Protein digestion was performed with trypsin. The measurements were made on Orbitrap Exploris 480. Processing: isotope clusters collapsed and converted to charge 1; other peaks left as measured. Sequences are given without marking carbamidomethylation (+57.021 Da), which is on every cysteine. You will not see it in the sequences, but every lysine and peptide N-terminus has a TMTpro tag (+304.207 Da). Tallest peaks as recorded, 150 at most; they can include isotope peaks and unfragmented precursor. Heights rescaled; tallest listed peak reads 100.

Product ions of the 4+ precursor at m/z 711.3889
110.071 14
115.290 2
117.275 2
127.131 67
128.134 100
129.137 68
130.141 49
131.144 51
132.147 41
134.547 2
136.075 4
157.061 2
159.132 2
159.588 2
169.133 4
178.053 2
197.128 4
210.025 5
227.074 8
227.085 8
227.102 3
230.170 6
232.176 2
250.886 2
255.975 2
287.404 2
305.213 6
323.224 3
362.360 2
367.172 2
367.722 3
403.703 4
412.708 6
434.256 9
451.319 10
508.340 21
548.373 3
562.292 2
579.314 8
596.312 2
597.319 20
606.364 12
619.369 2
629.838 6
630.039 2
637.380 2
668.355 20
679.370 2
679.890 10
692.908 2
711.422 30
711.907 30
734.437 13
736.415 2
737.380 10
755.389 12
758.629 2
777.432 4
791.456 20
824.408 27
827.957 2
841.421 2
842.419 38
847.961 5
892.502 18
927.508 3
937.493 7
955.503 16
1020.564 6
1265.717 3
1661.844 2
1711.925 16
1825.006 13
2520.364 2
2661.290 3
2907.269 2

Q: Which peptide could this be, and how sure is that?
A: TYASNILGM[+15.9949]TLVTHQTGPEGK
Probability correct: 99%

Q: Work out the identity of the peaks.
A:
110.07	imm H
127.13	tag reporter
128.13	tag reporter
129.14	tag reporter
130.14	tag reporter
131.14	tag reporter
132.15	tag reporter
136.08	imm Y
305.21	whole tag
367.17	int. THQ
367.72	y4^2
451.32	y1
508.34	y2
579.31	y8^2
619.37	y3-H2O
629.84	y9^2
637.38	y3
679.37	y10^2
734.44	y4
777.43	y12-H2O^2
791.46	y5
824.41	b5-NH3
892.50	y6
937.49	b6-NH3
1020.56	y7
1711.93	y14-CH4SO
1825.01	y15-CH4SO

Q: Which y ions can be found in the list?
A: y1, y2, y3, y4, y5, y6, y7, y8, y9 and y10.

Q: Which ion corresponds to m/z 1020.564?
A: m/z 1020.564 is assigned as y7, that is, the last 7 residues (QTGPEGK), charge 1+.

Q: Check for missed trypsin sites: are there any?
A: The peptide contains none.

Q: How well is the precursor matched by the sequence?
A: Calculated m/z: 711.3871; error: +2.6 ppm.